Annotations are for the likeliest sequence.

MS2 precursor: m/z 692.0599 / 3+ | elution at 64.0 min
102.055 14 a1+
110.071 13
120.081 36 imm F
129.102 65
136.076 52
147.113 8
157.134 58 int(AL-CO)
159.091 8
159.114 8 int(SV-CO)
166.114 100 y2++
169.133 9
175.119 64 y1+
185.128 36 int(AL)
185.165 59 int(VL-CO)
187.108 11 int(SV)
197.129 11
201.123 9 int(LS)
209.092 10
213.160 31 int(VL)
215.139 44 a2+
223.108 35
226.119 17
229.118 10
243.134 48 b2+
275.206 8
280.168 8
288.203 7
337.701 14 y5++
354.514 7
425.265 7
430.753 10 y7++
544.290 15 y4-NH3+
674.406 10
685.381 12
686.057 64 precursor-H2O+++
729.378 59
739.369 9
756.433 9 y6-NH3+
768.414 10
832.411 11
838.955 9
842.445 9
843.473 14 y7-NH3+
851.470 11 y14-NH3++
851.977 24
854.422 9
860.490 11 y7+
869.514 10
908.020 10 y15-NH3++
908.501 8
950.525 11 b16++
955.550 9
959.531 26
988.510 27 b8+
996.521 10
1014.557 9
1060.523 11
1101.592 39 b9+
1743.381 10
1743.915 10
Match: ELLFREEALLSVLTERR
Posterior probability: 0.90
Matched intensity: 58%; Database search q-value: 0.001; Organism: Homo sapiens; Precursor neutral mass: 2073.158 Da; Order not shown by the fragments: E1-L2, L3-A8, S11-V12, L13-E15

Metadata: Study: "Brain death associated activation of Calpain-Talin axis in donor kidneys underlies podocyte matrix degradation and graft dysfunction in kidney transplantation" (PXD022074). Source species: Homo sapiens. The sample: run type: fraction series; material: kidney cortex biopsy, pooled; fraction: gel slice 06. Protease for the digest: trypsin. Spectra from Q Exactive HF.